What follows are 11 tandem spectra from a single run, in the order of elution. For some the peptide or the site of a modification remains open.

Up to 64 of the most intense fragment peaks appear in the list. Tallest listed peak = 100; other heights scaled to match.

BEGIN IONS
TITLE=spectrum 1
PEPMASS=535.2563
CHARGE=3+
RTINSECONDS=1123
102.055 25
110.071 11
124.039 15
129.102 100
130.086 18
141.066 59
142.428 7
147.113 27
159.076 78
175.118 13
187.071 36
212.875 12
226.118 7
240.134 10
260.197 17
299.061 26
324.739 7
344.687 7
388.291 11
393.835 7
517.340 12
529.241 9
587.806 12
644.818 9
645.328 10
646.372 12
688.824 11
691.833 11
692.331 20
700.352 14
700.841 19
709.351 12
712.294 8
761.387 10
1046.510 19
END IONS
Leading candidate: GEENKGNNDEEKLK
Est. probability: 99%
Mods: none | Error: -0.9 ppm | Protein's organism: Mus musculus | Precursor neutral mass: 1602.747 Da
Peaks accounted for:
| m/z | ion |
|---|---|
| 129.102 | y1-18 |
| 159.076 | a2 |
| 187.071 | b2 |
| 147.113 | y1 |
| 102.055 | Imm-E |
| 1046.510 | y9 |
| 700.841 | y12-17(2+) |
| 130.086 | y1-17 |
| 260.197 | y2 |
| 709.351 | y12(2+) |
| 646.372 | y5 |
| 587.806 | y10(2+) |
| 388.291 | y3 |
| 712.294 | b7-17 |

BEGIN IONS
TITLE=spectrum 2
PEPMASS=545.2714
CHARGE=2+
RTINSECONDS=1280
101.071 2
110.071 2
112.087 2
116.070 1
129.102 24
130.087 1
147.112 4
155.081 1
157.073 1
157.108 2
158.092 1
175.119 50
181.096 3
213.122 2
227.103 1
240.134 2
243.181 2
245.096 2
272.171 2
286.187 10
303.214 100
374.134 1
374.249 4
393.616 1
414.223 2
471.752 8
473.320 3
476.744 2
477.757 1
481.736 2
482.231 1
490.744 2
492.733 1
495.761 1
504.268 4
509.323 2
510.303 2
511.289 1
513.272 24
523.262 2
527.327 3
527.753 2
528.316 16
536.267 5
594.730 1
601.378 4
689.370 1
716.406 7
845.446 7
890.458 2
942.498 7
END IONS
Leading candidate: M(+15.99)PEDQVAKR
Est. probability: 99%
Mods: oxidation on M1 | Error: -0.2 ppm | Protein's organism: Mus musculus | Precursor neutral mass: 1088.528 Da
Peaks accounted for:
| m/z | ion |
|---|---|
| 303.214 | y2 |
| 175.119 | y1 |
| 513.272 | p-64(2+) |
| 286.187 | y2-17 |
| 471.752 | y8(2+) |
| 845.446 | y7 |
| 716.406 | y6 |
| 942.498 | y8 |
| 536.267 | p-18(2+) |
| 374.249 | y3 |
| 601.378 | y5 |
| 181.096 | b2-64 |
| 473.320 | y4 |
| 157.108 | y1-18 |
| 112.087 | Imm-R-17 |
| 414.223 | y7-18(2+) |
| 245.096 | b2 |
| 101.071 | Imm-Q |
| 227.103 | internal PE |
| 374.134 | b3 |
| 158.092 | y1-17 |

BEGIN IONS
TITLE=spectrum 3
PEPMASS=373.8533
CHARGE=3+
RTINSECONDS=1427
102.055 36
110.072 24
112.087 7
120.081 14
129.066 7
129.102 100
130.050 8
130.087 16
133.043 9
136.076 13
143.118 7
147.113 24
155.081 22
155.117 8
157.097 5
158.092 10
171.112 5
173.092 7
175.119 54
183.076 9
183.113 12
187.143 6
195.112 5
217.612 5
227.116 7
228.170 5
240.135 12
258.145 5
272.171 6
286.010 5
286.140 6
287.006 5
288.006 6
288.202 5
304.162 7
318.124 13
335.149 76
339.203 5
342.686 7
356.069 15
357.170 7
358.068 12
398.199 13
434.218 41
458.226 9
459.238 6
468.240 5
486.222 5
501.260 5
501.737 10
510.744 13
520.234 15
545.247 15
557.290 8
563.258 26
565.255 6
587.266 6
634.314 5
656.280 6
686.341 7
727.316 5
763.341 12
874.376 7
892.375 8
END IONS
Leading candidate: VKEAEEVC(+57.02)R
Est. probability: 99%
Mods: carbamidomethylation on C8 | Error: -0.8 ppm | Protein's organism: Mus musculus | Precursor neutral mass: 1118.538 Da
Peaks accounted for:
| m/z | ion |
|---|---|
| 335.149 | y2 |
| 175.119 | y1 |
| 434.218 | y3 |
| 102.055 | Imm-E |
| 563.258 | y4 |
| 545.247 | y4-18 |
| 318.124 | y2-17 |
| 510.744 | y8(2+) |
| 763.341 | y6 |
| 158.092 | y1-17 |
| 501.737 | y8-18(2+) |
| 458.226 | internal KEAE |
| 133.043 | Imm-C(cam) |
| 557.290 | b5 |
| 892.375 | y7 |
| 686.341 | b6 |
| 112.087 | Imm-R-17 |
| 874.376 | y7-18 |
| 339.203 | b3-18 |
| 228.170 | b2 |
| 217.612 | y3(2+) |

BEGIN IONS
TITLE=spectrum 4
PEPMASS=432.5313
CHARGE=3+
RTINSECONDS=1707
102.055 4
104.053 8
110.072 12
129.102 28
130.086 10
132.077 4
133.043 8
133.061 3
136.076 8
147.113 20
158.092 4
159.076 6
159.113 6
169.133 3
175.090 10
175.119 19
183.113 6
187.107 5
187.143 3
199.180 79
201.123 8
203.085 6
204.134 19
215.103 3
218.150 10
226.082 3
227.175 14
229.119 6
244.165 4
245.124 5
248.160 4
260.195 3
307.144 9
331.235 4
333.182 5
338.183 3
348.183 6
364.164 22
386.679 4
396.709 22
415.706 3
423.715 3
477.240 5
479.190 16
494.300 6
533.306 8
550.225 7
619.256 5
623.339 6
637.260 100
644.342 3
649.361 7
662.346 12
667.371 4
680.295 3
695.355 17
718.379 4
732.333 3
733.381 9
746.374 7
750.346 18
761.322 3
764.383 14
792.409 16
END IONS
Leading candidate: LDDC(+57.02)PPAHTNR
Est. probability: 90%
Mods: carbamidomethylation on C4 | Error: -0.3 ppm | Protein's organism: Mus musculus | Precursor neutral mass: 1294.572 Da
Peaks accounted for:
| m/z | ion |
|---|---|
| 396.709 | y7(2+) |
| 175.119 | y1 |
| 695.355 | y6 |
| 792.409 | y7 |
| 110.072 | Imm-H |
| 133.043 | Imm-C(cam) |
| 201.123 | a2 |
| 229.119 | b2 |
| 348.183 | y6(2+) |
| 158.092 | y1-17 |

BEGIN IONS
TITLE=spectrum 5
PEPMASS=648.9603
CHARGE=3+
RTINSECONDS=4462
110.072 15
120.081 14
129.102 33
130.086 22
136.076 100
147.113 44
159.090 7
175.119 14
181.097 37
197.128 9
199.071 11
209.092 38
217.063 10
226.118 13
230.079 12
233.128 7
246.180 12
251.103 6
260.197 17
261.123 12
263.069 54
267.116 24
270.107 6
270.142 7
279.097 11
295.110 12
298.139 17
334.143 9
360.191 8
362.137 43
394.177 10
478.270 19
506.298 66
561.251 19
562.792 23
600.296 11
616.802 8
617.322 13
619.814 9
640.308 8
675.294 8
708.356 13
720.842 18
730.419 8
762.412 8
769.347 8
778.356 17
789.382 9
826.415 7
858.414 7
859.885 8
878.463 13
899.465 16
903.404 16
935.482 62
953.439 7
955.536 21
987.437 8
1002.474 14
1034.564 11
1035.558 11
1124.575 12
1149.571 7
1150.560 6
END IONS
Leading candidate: EPYDSDNPQHEEMLLK
Est. probability: 99%
Mods: none | Error: +1.0 ppm | Protein's organism: Mus musculus | Precursor neutral mass: 1943.859 Da
Peaks accounted for:
| m/z | ion |
|---|---|
| 136.076 | Imm-Y |
| 147.113 | y1 |
| 209.092 | b2-18 |
| 129.102 | y1-18 |
| 562.792 | y9(2+) |
| 130.086 | y1-17 |
| 720.842 | y12(2+) |
| 260.197 | y2 |
| 778.356 | y13(2+) |
| 899.465 | y7 |
| 110.072 | Imm-H |
| 1124.575 | y9 |
| 619.814 | y10(2+) |
| 762.412 | y6 |
| 769.347 | y13-18(2+) |
| 859.885 | y14(2+) |
Likely also present: M(+15.99)DVGGLSDPYVK, charge 2, m/z 648.81; its peaks: y2 246.180, b2 263.069, b3 362.137, y4 506.298, y6 708.356, y8 878.463, y9 935.482, y11 1149.571

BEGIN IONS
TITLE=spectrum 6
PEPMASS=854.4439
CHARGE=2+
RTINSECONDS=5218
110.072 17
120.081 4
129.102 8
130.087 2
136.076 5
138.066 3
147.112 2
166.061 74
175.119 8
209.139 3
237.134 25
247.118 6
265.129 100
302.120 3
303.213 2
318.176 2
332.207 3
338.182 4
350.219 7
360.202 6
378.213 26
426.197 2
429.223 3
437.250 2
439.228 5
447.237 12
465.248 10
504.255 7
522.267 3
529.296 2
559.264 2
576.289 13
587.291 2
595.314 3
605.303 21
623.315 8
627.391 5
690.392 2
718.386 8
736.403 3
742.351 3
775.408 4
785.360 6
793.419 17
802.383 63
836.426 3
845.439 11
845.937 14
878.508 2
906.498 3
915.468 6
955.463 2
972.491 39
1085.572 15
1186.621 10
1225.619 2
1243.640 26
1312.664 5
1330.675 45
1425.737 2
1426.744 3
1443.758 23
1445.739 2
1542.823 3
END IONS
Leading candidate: DEKLHLVAPEELLSD
Est. probability: 90%
Mods: none | Error: +0.3 ppm | Protein's organism: Mus musculus | Precursor neutral mass: 1706.873 Da
Peaks accounted for:
| m/z | ion |
|---|---|
| 802.383 | y7 |
| 972.491 | y9 |
| 1243.640 | b11-18 |
| 605.303 | b5-18 |
| 110.072 | Imm-H |
| 1085.572 | y10 |
| 845.937 | p-17(2+) |
| 576.289 | y5 |
| 845.439 | p-18(2+) |
| 718.386 | b6-18 |
| 623.315 | b5 |
| 350.219 | internal HLV |
| 736.403 | b6 |
| 906.498 | b8 |
| 878.508 | a8 |

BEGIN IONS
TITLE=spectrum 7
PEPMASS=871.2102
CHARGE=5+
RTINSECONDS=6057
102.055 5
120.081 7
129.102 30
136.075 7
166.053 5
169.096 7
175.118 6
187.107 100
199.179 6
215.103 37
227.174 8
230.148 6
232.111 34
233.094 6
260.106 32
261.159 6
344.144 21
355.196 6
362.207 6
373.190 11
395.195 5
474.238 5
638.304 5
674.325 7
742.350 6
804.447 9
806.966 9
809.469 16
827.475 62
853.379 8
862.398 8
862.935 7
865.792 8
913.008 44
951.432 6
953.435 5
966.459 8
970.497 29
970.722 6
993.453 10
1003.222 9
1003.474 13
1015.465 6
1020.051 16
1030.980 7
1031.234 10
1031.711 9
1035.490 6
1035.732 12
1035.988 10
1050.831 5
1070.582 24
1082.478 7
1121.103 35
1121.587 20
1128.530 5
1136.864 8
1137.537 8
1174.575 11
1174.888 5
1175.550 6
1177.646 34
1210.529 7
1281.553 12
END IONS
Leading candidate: DVEMGNSVIEENEMKKPYQLIAQDNEPEKPVADSETKM(+15.99)
Est. probability: 60%
Precursor neutral mass: 4351.015 Da
Peaks accounted for:
| m/z | ion |
|---|---|
| 187.107 | a2 |
| 215.103 | b2 |
| 344.144 | b3 |
| 993.453 | y9 |
| 853.379 | b15(2+) |
| 136.075 | Imm-Y |
| 674.325 | y12(2+) |
| 355.196 | internal PEK |
| 230.148 | y2-64 |
| 395.195 | y3 |
| 102.055 | Imm-E |
| 166.053 | y1 |

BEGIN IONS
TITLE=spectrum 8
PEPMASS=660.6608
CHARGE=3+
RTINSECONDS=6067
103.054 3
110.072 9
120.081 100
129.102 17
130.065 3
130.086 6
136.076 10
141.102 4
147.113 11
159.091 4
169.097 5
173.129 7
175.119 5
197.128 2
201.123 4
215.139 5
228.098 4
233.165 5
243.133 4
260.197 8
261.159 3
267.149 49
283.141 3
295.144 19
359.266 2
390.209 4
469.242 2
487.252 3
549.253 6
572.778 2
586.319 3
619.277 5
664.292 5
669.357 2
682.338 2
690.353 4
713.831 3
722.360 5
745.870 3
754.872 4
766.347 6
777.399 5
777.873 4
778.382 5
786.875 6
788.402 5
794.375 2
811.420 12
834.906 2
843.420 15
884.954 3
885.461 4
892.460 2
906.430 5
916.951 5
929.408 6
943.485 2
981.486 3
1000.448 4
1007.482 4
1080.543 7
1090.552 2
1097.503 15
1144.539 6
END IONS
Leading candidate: FFLENGKHDEAWM(+15.99)VLK
Est. probability: 99%
Mods: oxidation on M13 | Error: -0.3 ppm | Protein's organism: Mus musculus | Precursor neutral mass: 1978.961 Da
Peaks accounted for:
| m/z | ion |
|---|---|
| 120.081 | Imm-F |
| 267.149 | a2 |
| 295.144 | b2 |
| 129.102 | y1-18 |
| 843.420 | y14(2+) |
| 811.420 | y14-64(2+) |
| 147.113 | y1 |
| 110.072 | Imm-H |
| 260.197 | y2 |
| 1080.543 | y9-64 |
| 786.875 | y13(2+) |
| 1144.539 | y9 |
| 130.086 | y1-17 |
| 215.139 | internal LE-28 |
| 722.360 | y12(2+) |
| 916.951 | y15(2+) |
| 233.165 | internal FL-28 |
| 159.091 | Imm-W |
| 777.873 | y13-18(2+) |
| 1007.482 | y8 |
| 243.133 | internal LE |
| 885.461 | y15-64(2+) 13C |
| 690.353 | y12-64(2+) |
| 261.159 | internal FL |
| 884.954 | y15-64(2+) |
| 487.252 | b8(2+) |
| 572.778 | y9(2+) |
| 834.906 | y14-17(2+) |
| 359.266 | y3 |
| 943.485 | y8-64 |
| 892.460 | y7 |

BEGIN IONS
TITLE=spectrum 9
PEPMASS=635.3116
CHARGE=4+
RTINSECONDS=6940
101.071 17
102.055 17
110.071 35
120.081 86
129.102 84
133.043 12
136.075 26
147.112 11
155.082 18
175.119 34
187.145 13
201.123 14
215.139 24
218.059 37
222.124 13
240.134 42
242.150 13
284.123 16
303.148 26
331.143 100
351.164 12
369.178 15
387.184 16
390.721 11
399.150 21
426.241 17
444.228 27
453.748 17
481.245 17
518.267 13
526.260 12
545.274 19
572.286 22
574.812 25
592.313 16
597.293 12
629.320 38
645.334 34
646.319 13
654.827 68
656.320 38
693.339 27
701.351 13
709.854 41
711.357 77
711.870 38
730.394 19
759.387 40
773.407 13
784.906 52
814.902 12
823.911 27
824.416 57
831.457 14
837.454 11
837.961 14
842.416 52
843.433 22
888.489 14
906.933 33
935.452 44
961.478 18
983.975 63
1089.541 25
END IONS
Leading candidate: C(+57.02)GIIQPGEDFLC(+57.02)LEGKEFNRR
Est. probability: 99%
Mods: carbamidomethylation on C1 and carbamidomethylation on C12 | Error: +0.7 ppm | Protein's organism: Mus musculus | Precursor neutral mass: 2537.217 Da
Peaks accounted for:
| m/z | ion |
|---|---|
| 331.143 | b3 |
| 120.081 | Imm-F |
| 654.827 | y10(2+) |
| 983.975 | y16(2+) |
| 842.416 | y13(2+) |
| 784.906 | y12(2+) |
| 935.452 | y15(2+) |
| 656.320 | y16(3+) |
| 218.059 | b2 |
| 175.119 | y1 |
| 906.933 | y14(2+) |
| 444.228 | b4 |
| 303.148 | a3 |
| 574.812 | y9(2+) |
| 572.286 | b5 |
| 399.150 | internal PGED |
| 155.082 | internal PG |
| 101.071 | Imm-Q |
| 453.748 | y7(2+) |
| 102.055 | Imm-E |
| 284.123 | internal PGE |
| 831.457 | y6-18 |
| 888.489 | y7-18 |
| 646.319 | y10-17(2+) |
| 242.150 | internal IQ |
| 518.267 | y8(2+) |
| 133.043 | a1 |

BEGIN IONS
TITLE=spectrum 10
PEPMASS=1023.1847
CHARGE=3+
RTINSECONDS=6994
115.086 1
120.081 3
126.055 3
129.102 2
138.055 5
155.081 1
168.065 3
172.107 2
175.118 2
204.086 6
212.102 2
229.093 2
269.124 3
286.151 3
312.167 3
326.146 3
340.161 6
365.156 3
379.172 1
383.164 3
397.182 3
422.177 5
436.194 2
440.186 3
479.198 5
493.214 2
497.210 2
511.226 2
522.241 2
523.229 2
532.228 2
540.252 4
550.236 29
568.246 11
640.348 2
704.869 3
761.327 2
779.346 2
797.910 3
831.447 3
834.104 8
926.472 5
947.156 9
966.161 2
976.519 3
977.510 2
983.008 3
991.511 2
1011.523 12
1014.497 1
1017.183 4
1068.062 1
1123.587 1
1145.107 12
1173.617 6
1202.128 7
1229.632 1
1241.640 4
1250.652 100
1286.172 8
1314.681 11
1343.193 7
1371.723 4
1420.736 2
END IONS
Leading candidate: GGGGPGGGAPGGPGLGLGSLGEERFPVVNTAYGR
Est. probability: 99%
Mods: none | Error: +1.7 ppm | Protein's organism: Mus musculus | Precursor neutral mass: 3066.532 Da
Peaks accounted for:
| m/z | ion |
|---|---|
| 1250.652 | y25(2+) |
| 550.236 | b9-18 |
| 1145.107 | y22(2+) |
| 1011.523 | y19(2+) |
| 568.246 | b9 |
| 1314.681 | y27(2+) |
| 1286.172 | y26(2+) |
| 1343.193 | y28(2+) |
| 1202.128 | y24(2+) |
| 340.161 | internal PGGGA |
| 1173.617 | y23(2+) |
| 422.177 | b7-18 |
| 926.472 | y17(2+) |
| 479.198 | b8-18 |
| 1017.183 | p-18(3+) |
| 1241.640 | y25-18(2+) |
| 540.252 | a9 |
| 365.156 | b6-18 |
| 326.146 | b5 |
| 976.519 | y9 |
| 383.164 | b6 |
| 704.869 | y12(2+) |
| 797.910 | y14(2+) |
| 269.124 | internal GGGP |
| 286.151 | internal ER |
| 440.186 | b7 |
| 983.008 | y18(2+) |
| 120.081 | Imm-F |
| 175.118 | y1 |
| 966.161 | y31(3+) |
| 779.346 | b12 |
| 212.102 | internal GGP |
| 229.093 | b4 |
| 497.210 | b8 |
| 640.348 | y11(2+) |
| 761.327 | b12-18 |
| 1123.587 | y10 |
| 1068.062 | y20(2+) |
| 155.081 | internal GP |

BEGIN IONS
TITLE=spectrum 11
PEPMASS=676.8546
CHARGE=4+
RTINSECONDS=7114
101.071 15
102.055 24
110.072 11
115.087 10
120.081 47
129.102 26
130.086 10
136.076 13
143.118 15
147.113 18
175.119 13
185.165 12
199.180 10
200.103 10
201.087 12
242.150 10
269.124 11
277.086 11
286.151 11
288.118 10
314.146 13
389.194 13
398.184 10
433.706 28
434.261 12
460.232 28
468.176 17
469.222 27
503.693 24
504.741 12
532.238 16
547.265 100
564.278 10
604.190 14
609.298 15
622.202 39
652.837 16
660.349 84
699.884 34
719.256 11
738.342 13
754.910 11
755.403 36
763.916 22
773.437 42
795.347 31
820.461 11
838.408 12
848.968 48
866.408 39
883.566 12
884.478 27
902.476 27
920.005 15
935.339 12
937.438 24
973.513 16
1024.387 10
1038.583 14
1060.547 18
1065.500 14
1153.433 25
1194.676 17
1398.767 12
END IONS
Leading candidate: ERPPEEGAAAGLQGFGVDKTFLSSLK
Est. probability: 99%
Mods: none | Error: +0.9 ppm | Protein's organism: Mus musculus | Precursor neutral mass: 2703.389 Da
Peaks accounted for:
| m/z | ion |
|---|---|
| 848.968 | y16(2+) |
| 120.081 | Imm-F |
| 866.408 | b8 |
| 755.403 | y14-17(2+) |
| 699.884 | y13(2+) |
| 433.706 | b8(2+) |
| 884.478 | y17(2+) |
| 469.222 | b9(2+) |
| 129.102 | y1-18 |
| 937.438 | b9 |
| 102.055 | a1 |
| 763.916 | y14(2+) |
| 147.113 | y1 |
| 1194.676 | y11 |
| 101.071 | Imm-Q |
| 609.298 | b5 |
| 920.005 | y18(2+) |
| 1038.583 | y9 |
| 1065.500 | b11 |
| 738.342 | b6 |
| 838.408 | a8 |
| 504.741 | b10(2+) |
| 434.261 | y4 |
| 1398.767 | y13 |
| 754.910 | y14-18(2+) |
| 820.461 | y15(2+) |
| 286.151 | b2 |
| 269.124 | b2-17 |
| 242.150 | internal LQ |
| 200.103 | internal GAA |
| 398.184 | b7(2+) |
| 130.086 | y1-17 |

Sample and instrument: In terms of species, the sample is from Mus musculus. The sample: genotype: wild type; material: forebrain; extract: integral membrane fraction (carbonate-extracted); time: adult. Protease for the digest: trypsin.